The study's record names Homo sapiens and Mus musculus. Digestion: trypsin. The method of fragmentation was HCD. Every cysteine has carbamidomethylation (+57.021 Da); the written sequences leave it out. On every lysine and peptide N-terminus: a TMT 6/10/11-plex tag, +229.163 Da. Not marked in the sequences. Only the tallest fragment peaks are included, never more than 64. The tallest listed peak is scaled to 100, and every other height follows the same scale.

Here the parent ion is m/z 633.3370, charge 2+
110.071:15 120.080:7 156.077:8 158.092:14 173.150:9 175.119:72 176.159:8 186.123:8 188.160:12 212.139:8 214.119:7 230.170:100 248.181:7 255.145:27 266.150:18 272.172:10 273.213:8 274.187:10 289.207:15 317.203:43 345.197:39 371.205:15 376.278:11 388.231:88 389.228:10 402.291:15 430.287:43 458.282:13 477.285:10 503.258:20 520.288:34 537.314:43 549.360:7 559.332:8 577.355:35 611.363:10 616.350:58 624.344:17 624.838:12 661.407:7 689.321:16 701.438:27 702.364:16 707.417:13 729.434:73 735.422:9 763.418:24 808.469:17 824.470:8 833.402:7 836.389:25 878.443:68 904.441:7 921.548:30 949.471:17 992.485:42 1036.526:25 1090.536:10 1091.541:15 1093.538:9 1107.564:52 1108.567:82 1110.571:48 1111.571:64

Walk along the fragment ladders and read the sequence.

The precursor at m/z 633.3370 with charge 2+ has a neutral mass of 1264.659 Da.

The y-ion series, read from the C-terminus, with a start of 19.018 (water plus a proton):
y1 175.119: +156.101 = R
y2 274.187: +99.068 = V
y3 388.231: +114.044 = N
y4 503.258: +115.027 = D
y 689.321: +186.063 = a mass that would fit W, or A + D, or E + G
y 836.389: +147.068 = F
y 949.471: +113.082 = L/I
Last y ion to MH+: 316.20 = S with the terminal +229.16

Reading from the N-terminal end, the b series starts at a proton (1.007):
b1 317.203: +316.196 = S with the terminal +229.16
b2 430.287: +113.084 = L/I
b3 577.355: +147.068 = F
b 763.418: +186.063 = a mass that would fit W, or A + D, or E + G
b 878.443: +115.025 = D
b 992.485: +114.042 = N
Remaining mass between the last b ion and MH+ - H2O: 255.17 = a mass that would fit R + V

The steps fix SLF[186.063 Da]DNVR, where a mass stands for residues that they leave open. L stands for leucine or isoleucine, which have the same mass.

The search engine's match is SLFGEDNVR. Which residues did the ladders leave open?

186.063 = GE (calculated 186.064)
Total: 1264.661 Da calculated, 1264.659 Da from the precursor.

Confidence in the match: confident, 99%
Peak identities: 120.080: imm. F, 158.092: y1-NH3, 175.119: y1, 230.170: intact tag, 274.187: y2, 289.207: a1, 317.203: b1, 371.205: y3-NH3, 388.231: y3, 402.291: a2, 430.287: b2, 503.258: y4, 549.360: a3, 577.355: b3, 689.321: y6, 735.422: a5, 763.418: b5, 836.389: y7, 878.443: b6, 949.471: y8, 992.485: b7